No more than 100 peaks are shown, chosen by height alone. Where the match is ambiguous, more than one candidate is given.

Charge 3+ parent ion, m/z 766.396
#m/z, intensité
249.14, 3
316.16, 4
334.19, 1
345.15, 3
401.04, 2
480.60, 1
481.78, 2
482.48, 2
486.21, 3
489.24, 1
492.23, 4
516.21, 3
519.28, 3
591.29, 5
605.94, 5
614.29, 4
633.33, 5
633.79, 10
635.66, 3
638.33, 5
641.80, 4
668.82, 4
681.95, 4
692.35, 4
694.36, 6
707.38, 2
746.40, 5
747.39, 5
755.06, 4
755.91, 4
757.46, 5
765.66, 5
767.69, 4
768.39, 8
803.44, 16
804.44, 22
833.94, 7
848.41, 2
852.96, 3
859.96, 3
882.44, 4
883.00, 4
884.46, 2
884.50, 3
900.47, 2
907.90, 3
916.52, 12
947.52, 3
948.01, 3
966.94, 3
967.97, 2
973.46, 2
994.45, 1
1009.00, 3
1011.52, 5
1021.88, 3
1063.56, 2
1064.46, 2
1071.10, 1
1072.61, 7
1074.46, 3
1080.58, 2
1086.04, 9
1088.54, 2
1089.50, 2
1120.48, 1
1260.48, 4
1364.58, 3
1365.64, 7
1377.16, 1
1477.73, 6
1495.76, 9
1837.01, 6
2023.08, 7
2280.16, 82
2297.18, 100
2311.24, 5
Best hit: QFEEPRPGFHGVLGINSVTGR (95%)
Monoisotopic mass: 2296.1713 Da; Cleavages seen: 10 of 20; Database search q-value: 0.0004; Species: Mus musculus
Peaks accounted for:
316.16  y3-17
516.21  b4-18
519.28  y5
633.33  y6
641.80  b11^2
707.38  y14^2
746.40  y7
747.39  y15-17^2
755.91  y15^2
803.44  y8
916.52  y9
1011.52  y19^2
1072.61  y11
1477.73  b13-17
2297.18  p

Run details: The sample derives from Mus musculus. The digesting enzyme was trypsin. Spectra were acquired on timsTOF Pro. Peaks come from MaxQuant's processed lists, in which most multiply charged fragments are given as 1+.